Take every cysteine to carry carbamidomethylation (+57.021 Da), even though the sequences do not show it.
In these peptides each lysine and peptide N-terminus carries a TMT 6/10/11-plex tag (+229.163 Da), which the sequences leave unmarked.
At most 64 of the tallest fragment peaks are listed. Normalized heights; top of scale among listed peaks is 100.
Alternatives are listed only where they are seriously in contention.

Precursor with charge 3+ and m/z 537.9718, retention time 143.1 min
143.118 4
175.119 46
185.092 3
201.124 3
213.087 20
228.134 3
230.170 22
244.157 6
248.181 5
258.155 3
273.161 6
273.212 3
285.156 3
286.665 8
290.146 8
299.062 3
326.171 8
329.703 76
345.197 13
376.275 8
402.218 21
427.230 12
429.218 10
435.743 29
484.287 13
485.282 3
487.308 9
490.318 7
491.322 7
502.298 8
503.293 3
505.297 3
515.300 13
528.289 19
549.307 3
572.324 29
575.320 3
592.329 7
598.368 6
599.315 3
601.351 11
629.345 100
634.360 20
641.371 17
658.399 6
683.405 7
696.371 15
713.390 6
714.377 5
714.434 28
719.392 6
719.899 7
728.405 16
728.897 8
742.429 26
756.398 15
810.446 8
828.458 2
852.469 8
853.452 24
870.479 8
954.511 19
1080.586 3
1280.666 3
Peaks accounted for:
m/z 175.119: y1
m/z 185.092: int. PD-CO
m/z 213.087: int. PD
m/z 228.134: int. GLG
m/z 230.170: cleaved tag
m/z 273.161: y4++
m/z 285.156: int. GLGG
m/z 290.146: y2
m/z 326.171: int. LPD
m/z 329.703: y5++
m/z 345.197: b1
m/z 402.218: b2
m/z 427.230: y7-NH3++
m/z 429.218: y3-NH3
m/z 435.743: y7++
m/z 484.287: int. DIVR
m/z 487.308: a3
m/z 515.300: b3
m/z 528.289: y4-NH3
m/z 549.307: y10++
m/z 572.324: b4
m/z 601.351: a5
m/z 629.345: b5
m/z 634.360: y12++
m/z 641.371: y5-NH3
m/z 658.399: y5
m/z 696.371: int. PDIVRD
m/z 714.434: a6
m/z 719.392: b12++
m/z 719.899: b12++ iso1
m/z 742.429: b6
m/z 756.398: y6-NH3
m/z 852.469: y7-H2O
m/z 853.452: y7-NH3
m/z 870.479: y7
m/z 954.511: b8
m/z 1080.586: y10-NH3
Putative peptide: DGLGGLPDIVRDR (confidence 0.99)
PTMs: only the fixed ones
Elemental formula: C66[13C]4H119N20[15N]O22
Calculated monoisotopic mass: 1610.8943 Da
Precursor error: -0.5 ppm
Intensity explained: 82%
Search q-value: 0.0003
Source protein: Ubiquitin carboxyl-terminal hydrolase 5 (USP5, P45974)
Position in protein: 134-146
Taxon: Homo sapiens

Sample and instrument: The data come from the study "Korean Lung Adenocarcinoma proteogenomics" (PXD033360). The material is from Homo sapiens. The sample: material: lung tissue; clinical group: never-smoker lung adenocarcinoma without EGFR or ALK alteration; extract: tryptic peptides, high-pH reversed-phase fraction, global proteome; fraction: 11. The digestion used trypsin. The fragmentation method was HCD, and the measurements were made on Q Exactive.